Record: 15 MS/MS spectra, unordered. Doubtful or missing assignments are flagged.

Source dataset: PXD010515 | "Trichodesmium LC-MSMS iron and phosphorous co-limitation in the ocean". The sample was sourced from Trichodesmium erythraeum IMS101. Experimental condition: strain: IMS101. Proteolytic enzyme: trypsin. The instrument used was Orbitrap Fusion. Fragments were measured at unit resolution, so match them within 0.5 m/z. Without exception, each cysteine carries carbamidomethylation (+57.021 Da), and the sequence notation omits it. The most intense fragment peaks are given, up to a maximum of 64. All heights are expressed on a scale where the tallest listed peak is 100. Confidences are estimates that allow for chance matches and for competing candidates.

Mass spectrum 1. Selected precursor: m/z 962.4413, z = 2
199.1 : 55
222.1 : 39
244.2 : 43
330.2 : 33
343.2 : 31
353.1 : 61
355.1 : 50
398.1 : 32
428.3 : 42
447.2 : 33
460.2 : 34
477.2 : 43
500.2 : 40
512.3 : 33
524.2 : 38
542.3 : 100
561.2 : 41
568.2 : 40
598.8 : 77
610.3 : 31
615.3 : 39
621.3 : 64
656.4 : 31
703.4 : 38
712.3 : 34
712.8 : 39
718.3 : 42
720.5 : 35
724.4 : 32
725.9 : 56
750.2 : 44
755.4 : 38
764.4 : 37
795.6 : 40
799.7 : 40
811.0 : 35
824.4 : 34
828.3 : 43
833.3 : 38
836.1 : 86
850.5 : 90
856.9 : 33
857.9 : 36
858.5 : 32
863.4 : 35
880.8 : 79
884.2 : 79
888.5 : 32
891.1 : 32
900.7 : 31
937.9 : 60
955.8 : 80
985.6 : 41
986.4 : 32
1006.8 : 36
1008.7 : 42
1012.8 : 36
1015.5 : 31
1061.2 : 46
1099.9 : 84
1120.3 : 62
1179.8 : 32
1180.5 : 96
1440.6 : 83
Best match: none found

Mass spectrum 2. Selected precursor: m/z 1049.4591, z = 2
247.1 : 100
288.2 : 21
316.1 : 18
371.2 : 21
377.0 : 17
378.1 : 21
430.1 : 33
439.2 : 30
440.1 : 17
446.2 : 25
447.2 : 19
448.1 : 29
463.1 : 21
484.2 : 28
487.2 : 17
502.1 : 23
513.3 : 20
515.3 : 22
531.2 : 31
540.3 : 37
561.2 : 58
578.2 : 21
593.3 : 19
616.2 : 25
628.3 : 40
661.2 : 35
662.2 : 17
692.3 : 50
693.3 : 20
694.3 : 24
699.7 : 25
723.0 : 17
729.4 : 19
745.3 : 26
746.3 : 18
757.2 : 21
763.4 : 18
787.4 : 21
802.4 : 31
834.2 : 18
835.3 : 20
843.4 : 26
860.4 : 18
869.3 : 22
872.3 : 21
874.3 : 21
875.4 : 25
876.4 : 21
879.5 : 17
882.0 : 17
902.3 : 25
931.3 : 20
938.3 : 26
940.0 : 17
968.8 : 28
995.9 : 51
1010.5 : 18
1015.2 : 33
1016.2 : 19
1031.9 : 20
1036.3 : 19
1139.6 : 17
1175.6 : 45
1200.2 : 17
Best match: none found

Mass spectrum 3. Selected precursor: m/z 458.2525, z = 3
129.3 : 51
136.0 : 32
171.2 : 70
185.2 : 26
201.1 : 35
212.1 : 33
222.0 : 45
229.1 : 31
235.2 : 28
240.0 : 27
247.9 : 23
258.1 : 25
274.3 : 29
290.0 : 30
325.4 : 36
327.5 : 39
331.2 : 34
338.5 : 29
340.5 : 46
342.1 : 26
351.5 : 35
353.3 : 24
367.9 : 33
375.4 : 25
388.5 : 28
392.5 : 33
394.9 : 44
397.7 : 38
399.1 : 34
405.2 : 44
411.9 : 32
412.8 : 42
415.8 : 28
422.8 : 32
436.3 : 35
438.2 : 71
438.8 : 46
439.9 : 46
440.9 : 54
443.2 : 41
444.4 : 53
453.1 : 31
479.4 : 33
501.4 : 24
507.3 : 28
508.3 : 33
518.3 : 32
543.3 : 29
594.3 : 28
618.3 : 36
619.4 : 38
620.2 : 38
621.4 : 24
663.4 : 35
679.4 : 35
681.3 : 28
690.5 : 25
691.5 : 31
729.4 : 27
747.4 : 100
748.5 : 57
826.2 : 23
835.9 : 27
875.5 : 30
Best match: unassigned

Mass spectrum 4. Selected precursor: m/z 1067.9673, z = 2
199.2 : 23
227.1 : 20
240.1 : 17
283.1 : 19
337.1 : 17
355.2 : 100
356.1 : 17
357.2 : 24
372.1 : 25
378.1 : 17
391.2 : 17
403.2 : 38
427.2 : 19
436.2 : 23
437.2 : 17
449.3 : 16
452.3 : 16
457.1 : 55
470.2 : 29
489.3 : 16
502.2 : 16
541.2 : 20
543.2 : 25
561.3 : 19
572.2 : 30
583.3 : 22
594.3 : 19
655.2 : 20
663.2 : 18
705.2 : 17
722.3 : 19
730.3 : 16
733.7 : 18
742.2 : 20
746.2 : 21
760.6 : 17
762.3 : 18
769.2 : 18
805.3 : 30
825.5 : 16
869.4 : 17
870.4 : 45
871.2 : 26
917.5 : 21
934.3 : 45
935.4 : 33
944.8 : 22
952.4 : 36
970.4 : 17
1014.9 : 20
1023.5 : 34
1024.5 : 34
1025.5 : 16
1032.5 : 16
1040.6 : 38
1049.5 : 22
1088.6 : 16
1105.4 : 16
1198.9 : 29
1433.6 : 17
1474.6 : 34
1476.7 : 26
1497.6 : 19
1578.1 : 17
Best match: NAPEQVSNMMVGM[Oxidation]TGDFYK - 80% / NAPEQVSNM[Oxidation]MVGMTGDFYK - 5%
Same sequence; the site is what is uncertain.
Protein's organism: Trichodesmium erythraeum
Peak assignments (top candidate): [(457.1, "y3+"), (934.3, "y8+"), (935.4, "y8+ iso1"), (572.2, "y4+"), (283.1, "b3+"), (705.2, "y12++"), (730.3, "y6+")]

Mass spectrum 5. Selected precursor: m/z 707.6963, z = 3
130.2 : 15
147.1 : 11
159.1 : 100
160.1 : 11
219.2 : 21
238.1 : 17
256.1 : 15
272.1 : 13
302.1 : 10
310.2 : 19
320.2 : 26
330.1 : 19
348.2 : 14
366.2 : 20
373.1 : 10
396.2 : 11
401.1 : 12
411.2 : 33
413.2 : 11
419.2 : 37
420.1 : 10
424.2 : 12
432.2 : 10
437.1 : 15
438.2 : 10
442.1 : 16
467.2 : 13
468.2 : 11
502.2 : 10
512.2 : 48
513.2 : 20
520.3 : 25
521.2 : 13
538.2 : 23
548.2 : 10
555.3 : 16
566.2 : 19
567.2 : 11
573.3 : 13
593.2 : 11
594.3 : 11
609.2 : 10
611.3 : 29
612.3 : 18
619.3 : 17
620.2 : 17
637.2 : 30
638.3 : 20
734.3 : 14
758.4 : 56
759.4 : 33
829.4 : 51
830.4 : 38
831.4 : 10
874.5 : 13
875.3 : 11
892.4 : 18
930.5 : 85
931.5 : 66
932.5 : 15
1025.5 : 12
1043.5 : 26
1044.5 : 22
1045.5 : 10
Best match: VTM[Oxidation]AFAPGTWLTAFVTTYK - 99%
Elemental formula: C101H149N21O27S; Protein's organism: Trichodesmium erythraeum
Peak assignments: [(159.1, "W immonium"), (930.5, "y8+"), (758.4, "y6+"), (829.4, "y7+"), (512.2, "y4+"), (419.2, "b4+"), (759.4, "y6+ iso1"), (411.2, "y3+"), (637.2, "b6+"), (611.3, "y5+"), (1043.5, "y9+"), (320.2, "a3+"), (538.2, "a5+"), (513.2, "y4+ iso1"), (310.2, "y2+"), (330.1, "b3-H2O+"), (566.2, "b5+"), (892.4, "b9+"), (734.3, "b7+"), (348.2, "b3+"), (401.1, "b4-H2O+"), (594.3, "y5-NH3+"), (147.1, "y1+"), (548.2, "b5-H2O+"), (420.1, "b4+ iso1")]

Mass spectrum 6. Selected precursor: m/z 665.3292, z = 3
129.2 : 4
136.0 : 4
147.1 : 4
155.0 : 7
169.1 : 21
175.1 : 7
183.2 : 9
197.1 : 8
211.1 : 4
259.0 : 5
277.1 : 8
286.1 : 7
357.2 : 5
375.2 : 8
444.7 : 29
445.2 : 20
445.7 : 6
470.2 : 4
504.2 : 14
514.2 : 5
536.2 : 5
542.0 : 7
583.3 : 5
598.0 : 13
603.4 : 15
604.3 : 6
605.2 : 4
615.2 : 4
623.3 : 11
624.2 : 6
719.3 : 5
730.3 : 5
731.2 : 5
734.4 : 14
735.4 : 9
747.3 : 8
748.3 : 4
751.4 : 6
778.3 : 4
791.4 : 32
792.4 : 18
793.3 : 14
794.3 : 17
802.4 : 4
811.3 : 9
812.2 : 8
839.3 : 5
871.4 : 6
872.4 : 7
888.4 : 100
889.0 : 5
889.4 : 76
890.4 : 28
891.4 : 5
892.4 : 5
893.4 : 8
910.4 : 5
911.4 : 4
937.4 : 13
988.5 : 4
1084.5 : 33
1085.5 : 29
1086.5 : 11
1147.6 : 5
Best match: EM[Oxidation]YNSLGVPVPGMVESIR - 99%
Elemental formula: C86H140N22O28S2; Protein's organism: Trichodesmium erythraeum
Peak assignments: [(888.4, "y8+"), (1084.5, "y10+"), (791.4, "y7+"), (444.7, "y8++"), (792.4, "y7+ iso1"), (794.3, "b7-NH3+"), (603.4, "y5+"), (734.4, "y6+"), (504.2, "y4+"), (623.3, "b5-H2O+"), (811.3, "b7+"), (277.1, "b2+"), (893.4, "b8-NH3+"), (375.2, "y3+"), (175.1, "y1+"), (871.4, "y8-NH3+"), (604.3, "y5+ iso1"), (259.0, "b2-H2O+"), (357.2, "y3-H2O+"), (910.4, "b8+"), (536.2, "b4-H2O+"), (583.3, "y11-H2O++"), (136.0, "Y immonium")]

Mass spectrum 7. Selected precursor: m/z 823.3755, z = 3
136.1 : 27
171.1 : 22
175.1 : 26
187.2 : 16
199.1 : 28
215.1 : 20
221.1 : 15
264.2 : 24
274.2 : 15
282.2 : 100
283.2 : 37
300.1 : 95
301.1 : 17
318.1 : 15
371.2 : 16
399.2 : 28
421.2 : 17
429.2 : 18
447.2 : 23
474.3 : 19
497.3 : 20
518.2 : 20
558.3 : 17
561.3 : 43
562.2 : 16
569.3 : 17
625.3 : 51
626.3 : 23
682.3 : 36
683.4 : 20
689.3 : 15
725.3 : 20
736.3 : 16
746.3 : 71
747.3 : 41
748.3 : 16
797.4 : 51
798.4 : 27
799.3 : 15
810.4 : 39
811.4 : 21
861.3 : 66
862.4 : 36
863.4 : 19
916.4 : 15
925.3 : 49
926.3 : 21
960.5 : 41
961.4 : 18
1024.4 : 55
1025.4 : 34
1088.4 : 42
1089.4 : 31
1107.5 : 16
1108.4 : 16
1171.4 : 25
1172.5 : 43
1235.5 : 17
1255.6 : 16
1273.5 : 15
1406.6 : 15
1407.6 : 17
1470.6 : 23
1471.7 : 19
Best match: DTTVGLEFAPTTFYDGQGM[Oxidation]M[Oxidation]VR - 99%
Elemental formula: C107H162N26O37S2; Protein's organism: Trichodesmium erythraeum
Peak assignments: [(300.1, "b3-H2O+"), (1024.4, "b19++"), (625.3, "y5+"), (925.3, "y8+"), (1088.4, "y9+"), (810.4, "y7+"), (1089.4, "y9+ iso1"), (399.2, "b4-H2O+"), (199.1, "b2-H2O+"), (136.1, "Y immonium"), (175.1, "y1+"), (626.3, "y5+ iso1"), (926.3, "y8+ iso1"), (811.4, "y7+ iso1"), (474.3, "b5+"), (569.3, "b6-H2O+"), (1235.5, "y10+"), (421.2, "y3+"), (736.3, "y6-NH3+"), (318.1, "b3+"), (274.2, "y2+"), (916.4, "b9-H2O+")]

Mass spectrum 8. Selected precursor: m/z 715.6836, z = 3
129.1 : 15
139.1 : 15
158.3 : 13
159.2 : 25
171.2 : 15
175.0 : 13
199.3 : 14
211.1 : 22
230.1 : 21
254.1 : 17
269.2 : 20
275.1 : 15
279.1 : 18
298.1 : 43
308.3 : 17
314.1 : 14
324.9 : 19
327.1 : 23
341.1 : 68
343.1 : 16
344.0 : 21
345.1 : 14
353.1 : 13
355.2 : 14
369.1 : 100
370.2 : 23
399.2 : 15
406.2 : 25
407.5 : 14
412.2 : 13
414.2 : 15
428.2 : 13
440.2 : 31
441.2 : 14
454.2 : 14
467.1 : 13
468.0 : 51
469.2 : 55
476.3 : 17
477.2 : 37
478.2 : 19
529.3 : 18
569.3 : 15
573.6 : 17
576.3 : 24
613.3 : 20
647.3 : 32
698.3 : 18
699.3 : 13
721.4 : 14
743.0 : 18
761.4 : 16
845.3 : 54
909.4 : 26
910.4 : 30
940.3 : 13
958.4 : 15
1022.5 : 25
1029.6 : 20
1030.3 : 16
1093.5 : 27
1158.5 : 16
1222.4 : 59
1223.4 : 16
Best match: [Gln->pyro-Glu]-QADAVLSAALEAIM[Oxidation]DAVASGDK - 99%
Elemental formula: C90H149N23O35S; Protein's organism: Trichodesmium erythraeum
Peak assignments: [(369.1, "b4+"), (341.1, "a4+"), (1222.4, "y12+"), (298.1, "b3+"), (477.2, "y5+"), (647.3, "y7+"), (440.2, "a5+"), (1093.5, "y11+"), (909.4, "y9+"), (406.2, "y4+"), (1022.5, "y10+"), (576.3, "y6+"), (370.2, "b4+ iso1"), (1223.4, "y12+ iso1"), (129.1, "y1-H2O+"), (721.4, "b8-H2O+")]

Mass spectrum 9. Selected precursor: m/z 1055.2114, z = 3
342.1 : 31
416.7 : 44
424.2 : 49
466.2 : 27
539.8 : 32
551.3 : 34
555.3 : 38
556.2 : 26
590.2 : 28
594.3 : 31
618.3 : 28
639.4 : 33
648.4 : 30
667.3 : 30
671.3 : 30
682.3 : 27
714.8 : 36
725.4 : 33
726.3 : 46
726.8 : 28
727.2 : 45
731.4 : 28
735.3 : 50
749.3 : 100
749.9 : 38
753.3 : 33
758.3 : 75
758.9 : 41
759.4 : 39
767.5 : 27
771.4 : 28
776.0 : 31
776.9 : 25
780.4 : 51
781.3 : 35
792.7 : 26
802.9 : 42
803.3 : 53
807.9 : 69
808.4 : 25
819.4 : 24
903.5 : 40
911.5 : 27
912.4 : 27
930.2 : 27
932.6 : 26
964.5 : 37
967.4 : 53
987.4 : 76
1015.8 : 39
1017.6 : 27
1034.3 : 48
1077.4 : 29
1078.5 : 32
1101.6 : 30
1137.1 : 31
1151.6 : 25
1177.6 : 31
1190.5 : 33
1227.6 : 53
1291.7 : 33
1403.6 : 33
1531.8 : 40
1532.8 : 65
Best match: RLPNTHLVM[Oxidation]HGSSSVPEDLLAIINEYGGK - 90%
Elemental formula: C138H223N39O44S; Protein's organism: Trichodesmium erythraeum
Peak assignments: [(987.4, "b18++"), (780.4, "y7+"), (424.2, "y4+"), (416.7, "b7++"), (1531.8, "y14+"), (964.5, "y9+"), (1190.5, "y11+"), (1291.7, "y24++"), (1078.5, "b9+"), (539.8, "b9++ or y10++"), (667.3, "y6+"), (1077.4, "y10+"), (767.5, "b14++"), (466.2, "b8++"), (930.2, "b17++"), (808.4, "b15-NH3++ or b15-H2O++")]

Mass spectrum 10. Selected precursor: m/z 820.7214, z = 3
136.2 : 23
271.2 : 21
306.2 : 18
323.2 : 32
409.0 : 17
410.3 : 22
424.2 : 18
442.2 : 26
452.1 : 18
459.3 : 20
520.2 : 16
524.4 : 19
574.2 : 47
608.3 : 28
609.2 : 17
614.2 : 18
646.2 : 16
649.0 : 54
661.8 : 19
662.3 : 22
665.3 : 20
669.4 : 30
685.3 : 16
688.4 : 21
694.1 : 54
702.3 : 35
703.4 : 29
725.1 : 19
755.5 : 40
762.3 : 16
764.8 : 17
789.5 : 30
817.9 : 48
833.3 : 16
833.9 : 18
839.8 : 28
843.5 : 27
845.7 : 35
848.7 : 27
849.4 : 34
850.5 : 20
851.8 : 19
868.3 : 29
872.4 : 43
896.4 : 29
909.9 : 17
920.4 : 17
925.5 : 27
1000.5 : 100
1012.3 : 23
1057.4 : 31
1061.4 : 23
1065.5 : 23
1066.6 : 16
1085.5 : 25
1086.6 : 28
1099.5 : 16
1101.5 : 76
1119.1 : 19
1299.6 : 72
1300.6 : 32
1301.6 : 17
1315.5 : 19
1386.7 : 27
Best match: no peptide assigned

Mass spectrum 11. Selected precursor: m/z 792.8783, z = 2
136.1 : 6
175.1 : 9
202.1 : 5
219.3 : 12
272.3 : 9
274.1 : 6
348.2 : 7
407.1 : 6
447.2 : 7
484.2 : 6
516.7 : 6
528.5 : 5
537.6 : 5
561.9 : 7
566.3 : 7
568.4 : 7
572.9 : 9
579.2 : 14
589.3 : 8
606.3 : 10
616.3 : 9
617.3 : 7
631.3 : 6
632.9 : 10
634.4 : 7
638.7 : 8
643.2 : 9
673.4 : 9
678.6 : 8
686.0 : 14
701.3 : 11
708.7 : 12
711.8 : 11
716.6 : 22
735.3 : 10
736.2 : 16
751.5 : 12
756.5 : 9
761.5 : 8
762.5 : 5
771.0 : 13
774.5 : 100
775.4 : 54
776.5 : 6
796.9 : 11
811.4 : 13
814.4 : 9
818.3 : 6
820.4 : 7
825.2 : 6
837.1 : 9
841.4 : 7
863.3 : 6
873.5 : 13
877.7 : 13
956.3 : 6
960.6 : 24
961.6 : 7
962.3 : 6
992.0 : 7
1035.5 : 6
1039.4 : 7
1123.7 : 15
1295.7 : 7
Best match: unassigned

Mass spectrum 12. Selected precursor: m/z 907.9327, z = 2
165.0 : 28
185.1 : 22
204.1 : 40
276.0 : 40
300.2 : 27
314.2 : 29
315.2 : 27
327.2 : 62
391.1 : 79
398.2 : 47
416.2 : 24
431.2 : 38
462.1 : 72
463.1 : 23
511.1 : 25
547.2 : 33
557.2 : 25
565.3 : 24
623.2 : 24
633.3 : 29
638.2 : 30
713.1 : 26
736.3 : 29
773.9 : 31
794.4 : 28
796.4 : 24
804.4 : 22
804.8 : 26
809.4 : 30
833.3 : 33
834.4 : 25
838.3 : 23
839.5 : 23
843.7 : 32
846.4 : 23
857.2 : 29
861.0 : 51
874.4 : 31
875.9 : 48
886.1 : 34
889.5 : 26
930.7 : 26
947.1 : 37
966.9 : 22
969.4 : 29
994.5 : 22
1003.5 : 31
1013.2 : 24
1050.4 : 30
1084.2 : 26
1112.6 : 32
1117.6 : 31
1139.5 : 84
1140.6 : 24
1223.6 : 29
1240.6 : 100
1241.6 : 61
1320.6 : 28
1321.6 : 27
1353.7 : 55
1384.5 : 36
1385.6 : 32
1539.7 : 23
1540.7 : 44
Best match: unidentified

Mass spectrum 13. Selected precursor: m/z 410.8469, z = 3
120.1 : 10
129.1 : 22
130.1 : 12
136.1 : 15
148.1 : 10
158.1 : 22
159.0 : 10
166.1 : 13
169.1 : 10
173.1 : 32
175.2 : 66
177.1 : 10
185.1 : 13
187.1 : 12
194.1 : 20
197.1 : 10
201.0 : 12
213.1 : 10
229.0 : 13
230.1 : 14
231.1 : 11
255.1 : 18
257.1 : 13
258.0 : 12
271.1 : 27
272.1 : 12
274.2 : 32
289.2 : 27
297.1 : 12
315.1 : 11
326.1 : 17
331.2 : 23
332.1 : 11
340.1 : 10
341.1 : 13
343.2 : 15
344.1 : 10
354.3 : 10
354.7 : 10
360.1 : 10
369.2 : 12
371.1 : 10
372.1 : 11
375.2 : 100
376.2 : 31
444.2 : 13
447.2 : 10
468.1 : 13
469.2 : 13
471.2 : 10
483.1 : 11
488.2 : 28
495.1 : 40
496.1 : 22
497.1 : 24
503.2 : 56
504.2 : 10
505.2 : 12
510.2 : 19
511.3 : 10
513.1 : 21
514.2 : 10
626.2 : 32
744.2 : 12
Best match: not identified

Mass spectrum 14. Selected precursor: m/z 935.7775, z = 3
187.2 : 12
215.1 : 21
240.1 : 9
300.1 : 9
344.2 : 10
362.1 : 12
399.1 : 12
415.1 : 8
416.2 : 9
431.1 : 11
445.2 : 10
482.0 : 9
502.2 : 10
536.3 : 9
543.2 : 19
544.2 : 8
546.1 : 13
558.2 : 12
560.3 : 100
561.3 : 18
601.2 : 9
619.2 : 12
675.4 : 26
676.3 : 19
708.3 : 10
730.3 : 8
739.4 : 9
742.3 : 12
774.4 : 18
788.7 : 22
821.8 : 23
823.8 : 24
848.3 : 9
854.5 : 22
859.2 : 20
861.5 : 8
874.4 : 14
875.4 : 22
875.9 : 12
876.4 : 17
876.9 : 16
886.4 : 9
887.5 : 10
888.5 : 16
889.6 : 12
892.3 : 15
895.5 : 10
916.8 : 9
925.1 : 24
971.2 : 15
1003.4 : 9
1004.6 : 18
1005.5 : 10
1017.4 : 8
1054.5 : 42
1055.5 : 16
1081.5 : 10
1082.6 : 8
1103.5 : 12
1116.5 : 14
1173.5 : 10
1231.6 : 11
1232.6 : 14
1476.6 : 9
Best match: unknown

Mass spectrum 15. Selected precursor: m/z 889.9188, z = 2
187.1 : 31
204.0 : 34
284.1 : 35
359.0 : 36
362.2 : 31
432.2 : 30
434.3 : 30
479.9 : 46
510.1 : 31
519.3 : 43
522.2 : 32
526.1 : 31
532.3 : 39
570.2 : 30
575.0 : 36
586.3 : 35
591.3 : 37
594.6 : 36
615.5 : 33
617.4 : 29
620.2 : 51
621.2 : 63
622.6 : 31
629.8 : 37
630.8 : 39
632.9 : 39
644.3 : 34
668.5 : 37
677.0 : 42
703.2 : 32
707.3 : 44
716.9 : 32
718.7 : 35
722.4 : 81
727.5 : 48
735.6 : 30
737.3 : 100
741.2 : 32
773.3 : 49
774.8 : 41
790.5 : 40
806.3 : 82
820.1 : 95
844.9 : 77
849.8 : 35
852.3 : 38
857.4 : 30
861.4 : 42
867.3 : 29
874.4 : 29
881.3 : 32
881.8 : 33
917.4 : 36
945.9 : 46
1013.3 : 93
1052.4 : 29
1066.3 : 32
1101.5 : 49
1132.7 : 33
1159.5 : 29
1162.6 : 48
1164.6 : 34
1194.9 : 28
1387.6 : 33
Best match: not identified